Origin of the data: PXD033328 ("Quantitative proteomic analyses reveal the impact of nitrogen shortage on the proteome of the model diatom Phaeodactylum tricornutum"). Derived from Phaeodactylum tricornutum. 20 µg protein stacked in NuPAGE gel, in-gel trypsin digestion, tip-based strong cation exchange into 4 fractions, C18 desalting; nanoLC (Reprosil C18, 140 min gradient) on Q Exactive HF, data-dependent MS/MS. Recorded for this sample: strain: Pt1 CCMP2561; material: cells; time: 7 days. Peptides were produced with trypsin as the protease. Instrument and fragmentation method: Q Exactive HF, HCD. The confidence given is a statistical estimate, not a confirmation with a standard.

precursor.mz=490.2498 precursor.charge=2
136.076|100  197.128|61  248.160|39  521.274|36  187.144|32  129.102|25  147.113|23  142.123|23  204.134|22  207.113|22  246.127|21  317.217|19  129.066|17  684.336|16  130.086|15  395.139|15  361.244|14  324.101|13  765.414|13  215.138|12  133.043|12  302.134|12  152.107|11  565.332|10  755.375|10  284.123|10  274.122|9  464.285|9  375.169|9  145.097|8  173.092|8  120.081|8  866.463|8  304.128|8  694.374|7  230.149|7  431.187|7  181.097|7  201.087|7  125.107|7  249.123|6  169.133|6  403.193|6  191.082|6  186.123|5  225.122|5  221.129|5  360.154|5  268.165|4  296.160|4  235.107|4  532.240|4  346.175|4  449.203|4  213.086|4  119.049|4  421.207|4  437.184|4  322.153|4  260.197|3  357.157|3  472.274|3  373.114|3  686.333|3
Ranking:
1. [-17.0265]-QIAYC[+57.0215]ITK 99%
Modified residues: cyclisation to pyroglutamate on the N-terminus and carbamidomethylation on C5 | Chemical formula: C44H70N10O13S | Precursor mass error: +0.6 ppm | Explained intensity: 58% | Source protein: Multifunctional fusion protein (rbcS, Q9TK51) | Observed mass: 978.485 Da | Residues the ladder does not order: Q1-I2
Matched peaks:
147.113	y1
248.160	y2
361.244	y3
521.274	y4
684.336	y5
755.375	y6
225.122	b2
296.160	b3
129.102	y1-H2O
130.086	y1-NH3
230.149	y2-H2O
207.113	b2-H2O
197.128	a2
268.165	a3
235.107	int AY
246.127	int C[+57.0215]I-CO
274.122	int C[+57.0215]I
324.101	int YC[+57.0215]
357.157	int C[+57.0215]IT-H2O
375.169	int C[+57.0215]IT
395.139	int AYC[+57.0215]
437.184	int YC[+57.0215]I
133.043	imm(C(cam))
136.076	imm(Y)
Probable second peptide in the scan: LTAETFLGK/2 at m/z 490.28, with y2 204.134, b2 215.138, y3 317.217, y4 464.285, y5 565.332, y6 694.374, y7 765.414, y8 866.463